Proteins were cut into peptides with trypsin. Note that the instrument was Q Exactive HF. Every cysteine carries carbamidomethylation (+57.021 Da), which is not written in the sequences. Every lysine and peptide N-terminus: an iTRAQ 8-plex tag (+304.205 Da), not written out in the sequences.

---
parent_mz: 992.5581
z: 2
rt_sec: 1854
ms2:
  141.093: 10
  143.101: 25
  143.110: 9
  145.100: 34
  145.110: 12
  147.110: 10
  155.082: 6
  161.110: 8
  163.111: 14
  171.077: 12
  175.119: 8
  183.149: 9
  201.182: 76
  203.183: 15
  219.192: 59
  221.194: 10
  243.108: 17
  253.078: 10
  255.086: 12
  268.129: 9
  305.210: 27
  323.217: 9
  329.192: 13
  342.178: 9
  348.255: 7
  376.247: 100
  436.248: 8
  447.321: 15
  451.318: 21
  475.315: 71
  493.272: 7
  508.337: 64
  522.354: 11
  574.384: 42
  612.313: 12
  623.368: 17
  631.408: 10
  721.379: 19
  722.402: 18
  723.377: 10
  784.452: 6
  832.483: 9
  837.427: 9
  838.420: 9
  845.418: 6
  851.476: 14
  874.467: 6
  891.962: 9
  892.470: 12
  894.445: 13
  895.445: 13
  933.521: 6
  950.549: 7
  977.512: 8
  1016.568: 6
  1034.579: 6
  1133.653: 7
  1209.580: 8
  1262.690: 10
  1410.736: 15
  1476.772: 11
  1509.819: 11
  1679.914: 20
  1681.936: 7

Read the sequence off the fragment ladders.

The precursor, m/z 992.5581 with charge state 2+, has neutral mass 1983.102 Da.

With water plus a proton (19.018) as the starting point, the y ladder from the C-terminus reads:
y1 451.318: +432.300 = K(+304.21)
y2 508.337: +57.019 = G
y3 623.368: +115.031 = D
y5 851.476: +228.108 = perhaps D + L/I, or E + V, or M + P (order unknown)
y6 950.549: +99.073 = V
y? 1410.736: +460.187 = an unassigned stretch
y? 1509.819: +99.083 = V
Between the last y ion and the whole peptide (MH+): 474.29 = an unassigned stretch

Reading the b ions from the N-terminus, with a proton (1.007) as the start:
b1 376.247: +375.240 = A with the terminal +304.21
b2 475.315: +99.068 = V
b3 574.384: +99.069 = V
b4 631.408: +57.024 = G
b6 832.483: +201.075 = perhaps N + S (order unknown)
b7 933.521: +101.038 = T
b8 1034.579: +101.058 = T
b9 1133.653: +99.074 = V
b10 1262.690: +129.037 = E
b12 1476.772: +214.082 = perhaps D + V (order unknown)
Last b ion to MH+ minus water: 489.33 = perhaps G + K(+304.21) (order unknown)

Joining the ladders at b 1262.690 and y 623.368: 99.06 = V

Combined: AVVG[201.075 Da]TTVEVDGK. These steps give only the mass of each gap.

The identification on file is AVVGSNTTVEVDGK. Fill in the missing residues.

Gap 201.075 -> SN (201.075)
The peptide's calculated mass is 1983.110 Da.

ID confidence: 99%
Peaks accounted for: 348.255 [a1], 376.247 [b1], 447.321 [a2], 451.318 [y1], 475.315 [b2], 508.337 [y2], 574.384 [b3], 623.368 [y3], 631.408 [b4], 832.483 [b6], 851.476 [y5], 933.521 [b7], 950.549 [y6], 1016.568 [b8-18], 1034.579 [b8], 1133.653 [b9], 1262.690 [b10], 1410.736 [y11], 1476.772 [b12], 1509.819 [y12]